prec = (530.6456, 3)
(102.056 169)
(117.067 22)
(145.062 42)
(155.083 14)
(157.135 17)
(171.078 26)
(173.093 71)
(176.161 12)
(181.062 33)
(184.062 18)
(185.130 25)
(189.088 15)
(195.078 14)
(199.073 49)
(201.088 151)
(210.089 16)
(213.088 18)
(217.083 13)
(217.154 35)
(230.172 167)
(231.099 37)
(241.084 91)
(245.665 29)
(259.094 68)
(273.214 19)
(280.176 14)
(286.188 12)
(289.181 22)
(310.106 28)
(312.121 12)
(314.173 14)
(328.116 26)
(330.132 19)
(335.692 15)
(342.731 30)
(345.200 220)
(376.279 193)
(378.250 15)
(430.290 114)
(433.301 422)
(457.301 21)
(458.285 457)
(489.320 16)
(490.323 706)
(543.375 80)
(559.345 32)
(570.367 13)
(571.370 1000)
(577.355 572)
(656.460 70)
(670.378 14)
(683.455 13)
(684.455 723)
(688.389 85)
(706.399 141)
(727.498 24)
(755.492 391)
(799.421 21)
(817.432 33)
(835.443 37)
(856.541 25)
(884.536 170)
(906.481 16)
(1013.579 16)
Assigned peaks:
376.279	y1 +K(tmt)
433.301	y2 +G
217.154	y2^2
490.323	y3 +G
245.665	y3^2
577.355	y4 +S
289.181	y4^2
706.399	y5 +E
835.443	y6 +E
906.481	y7 +A
345.200	b1 +(tmt)-D
458.285	b2 +I
571.370	b3 +L
684.455	b4 +L
755.492	b5 +A
884.536	b6 +E
1013.579	b7 +E
559.345	y4-18
280.176	y4-18^2
688.389	y5-18
817.432	y6-18
430.290	a2
543.375	a3
656.460	a4
727.498	a5
856.541	a6
117.067	SG-28 internal
145.062	SG internal
157.135	LA-28 internal
173.093	AE-28 internal
185.130	LA internal
189.088	ES-28 internal
199.073	ES-18 internal
201.088	AE internal
217.083	ES internal
231.099	EE-28 internal
241.084	EE-18 internal
259.094	EE internal
312.121	AEE-18 internal
314.173	LAE internal
330.132	AEE internal
102.056	imm. E
230.172	tag ion
Possible peptides:
  (tmt)-DILLAEESGGK(tmt), firm
Modified residues: a TMT 6/10/11-plex tag on the N-terminus and a TMT 6/10/11-plex tag on K11 | Molecular formula: C64[13C]8H122N14[15N]2O23 | Monoisotopic mass: 1588.9078 Da | Precursor mass error: +4.5 ppm | Matched intensity: 94% | Cleavages seen: 10 of 10 | Source protein: Dihydroorotase (pyrC, B8FT12) | Position in protein: 225-235

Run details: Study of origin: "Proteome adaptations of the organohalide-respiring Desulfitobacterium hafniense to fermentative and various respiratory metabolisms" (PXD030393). Sample source (organism): Desulfitobacterium hafniense DCB-2. Recorded for this sample: strain: DCB-2; material: cells; extract: OFF-Gel peptide fraction; fraction: 01. enzyme=trypsin. The fragmentation method was HCD, and the measurements were made on Orbitrap Fusion Lumos.